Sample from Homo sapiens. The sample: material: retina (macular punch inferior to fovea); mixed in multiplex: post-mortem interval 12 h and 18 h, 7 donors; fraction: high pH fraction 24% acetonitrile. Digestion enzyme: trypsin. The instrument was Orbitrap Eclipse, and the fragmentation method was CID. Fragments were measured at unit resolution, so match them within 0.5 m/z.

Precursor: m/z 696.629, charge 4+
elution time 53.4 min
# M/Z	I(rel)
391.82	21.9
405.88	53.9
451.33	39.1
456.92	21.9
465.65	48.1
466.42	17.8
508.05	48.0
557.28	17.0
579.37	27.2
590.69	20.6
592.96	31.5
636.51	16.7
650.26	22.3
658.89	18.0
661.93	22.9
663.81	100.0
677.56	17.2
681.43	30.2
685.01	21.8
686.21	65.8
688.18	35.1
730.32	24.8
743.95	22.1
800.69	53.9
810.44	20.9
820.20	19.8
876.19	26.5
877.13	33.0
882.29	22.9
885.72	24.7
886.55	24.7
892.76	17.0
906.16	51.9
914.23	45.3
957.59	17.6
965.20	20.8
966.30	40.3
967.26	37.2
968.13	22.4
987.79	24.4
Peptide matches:
#1 [+304.2071]-DHGPVFGPC[+57.0215]SQLPR[+0.9840]HTLQK[+304.2071] [75%]
#2 anything else [25%]
What each peak is: 405.88 (b5²⁺); 451.33 (y1); 508.05 (b7²⁺); 557.28 (b2); 579.37 (y2); 592.96 (y7²⁺); 636.51 (b9²⁺); 743.95 (b11²⁺); 800.69 (b12²⁺); 810.44 (b5); 885.72 (y12²⁺); 914.23 (y13²⁺); 957.59 (b6); 987.79 (y14²⁺)